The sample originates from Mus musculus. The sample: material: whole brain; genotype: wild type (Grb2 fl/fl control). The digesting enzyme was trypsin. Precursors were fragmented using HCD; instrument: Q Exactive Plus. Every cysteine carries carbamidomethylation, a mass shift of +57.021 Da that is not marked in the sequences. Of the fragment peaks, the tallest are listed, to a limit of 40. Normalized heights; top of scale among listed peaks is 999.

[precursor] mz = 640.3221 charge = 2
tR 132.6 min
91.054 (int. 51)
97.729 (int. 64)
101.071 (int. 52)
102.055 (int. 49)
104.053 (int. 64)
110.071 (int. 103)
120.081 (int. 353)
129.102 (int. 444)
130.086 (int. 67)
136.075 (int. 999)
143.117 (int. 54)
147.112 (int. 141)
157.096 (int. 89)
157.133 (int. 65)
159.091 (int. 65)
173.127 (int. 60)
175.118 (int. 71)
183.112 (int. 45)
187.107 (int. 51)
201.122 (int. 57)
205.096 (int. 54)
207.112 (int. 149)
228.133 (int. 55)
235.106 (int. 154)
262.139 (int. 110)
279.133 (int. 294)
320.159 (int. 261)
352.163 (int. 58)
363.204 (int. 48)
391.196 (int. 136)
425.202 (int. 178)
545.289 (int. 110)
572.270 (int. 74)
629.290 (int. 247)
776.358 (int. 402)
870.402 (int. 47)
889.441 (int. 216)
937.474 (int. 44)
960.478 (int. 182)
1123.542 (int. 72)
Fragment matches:
* 147.11 = y1 +K
* 262.14 = y2 +D
* 425.20 = y3 +Y
* 572.27 = y4 +F
* 629.29 = y5 +G
* 776.36 = y6 +F
* 889.44 = y7 +I
* 960.48 = y8 +A
* 1123.54 = y9 +Y
* 157.10 = b2 +GV
* 320.16 = b3 +Y
* 391.20 = b4 +A
* 130.09 = y1-NH3
* 129.10 = a2
* 363.20 = a4
* 205.10 = internal FG
* 207.11 = internal YA-CO
* 235.11 = internal YA
* 352.16 = internal FGF
* 120.08 = imm(F)
* 136.08 = imm(Y)
Hits:
#1 GVYAIFGFYDK (99%)
PTMs: none; Chemical formula: C64H86N12O16; Precursor mass error: +0.9 ppm; Intensity explained: 76%; Protein's organism: Mus musculus; Measured neutral mass: 1278.630 Da